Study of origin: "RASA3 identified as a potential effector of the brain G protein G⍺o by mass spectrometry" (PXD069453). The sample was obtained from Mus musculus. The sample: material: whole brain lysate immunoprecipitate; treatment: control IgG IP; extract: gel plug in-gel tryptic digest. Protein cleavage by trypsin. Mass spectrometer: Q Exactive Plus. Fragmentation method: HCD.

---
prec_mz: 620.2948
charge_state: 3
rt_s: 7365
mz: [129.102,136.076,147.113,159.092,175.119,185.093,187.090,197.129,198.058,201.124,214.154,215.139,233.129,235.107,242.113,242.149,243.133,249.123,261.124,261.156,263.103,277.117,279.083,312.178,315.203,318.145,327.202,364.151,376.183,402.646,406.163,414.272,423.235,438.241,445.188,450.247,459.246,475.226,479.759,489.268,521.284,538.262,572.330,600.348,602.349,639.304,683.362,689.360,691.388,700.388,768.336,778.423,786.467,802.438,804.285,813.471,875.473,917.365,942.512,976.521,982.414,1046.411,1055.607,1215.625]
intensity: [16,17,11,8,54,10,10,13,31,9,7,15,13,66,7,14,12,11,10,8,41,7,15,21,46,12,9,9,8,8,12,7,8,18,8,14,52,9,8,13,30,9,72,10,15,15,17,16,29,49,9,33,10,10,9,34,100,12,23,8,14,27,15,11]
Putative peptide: M[Oxidation]MLDHC[Carbamidomethyl]LELQLFHR 60% / MM[Oxidation]LDHC[Carbamidomethyl]LELQLFHR 40%
The doubt is over which residue is modified.
Species: Mus musculus | Observed mass: 1857.863 Da
Annotation (best match):
175.119  y1
312.178  y2
459.246  y3
572.330  y4
700.388  y5
813.471  y6
942.512  y7
1055.607  y8
1215.625  y9
279.083  b2
804.285  b6
402.646  b6²⁺
917.365  b7
1046.411  b8
683.362  y5-NH3
982.414  b8-CH4SO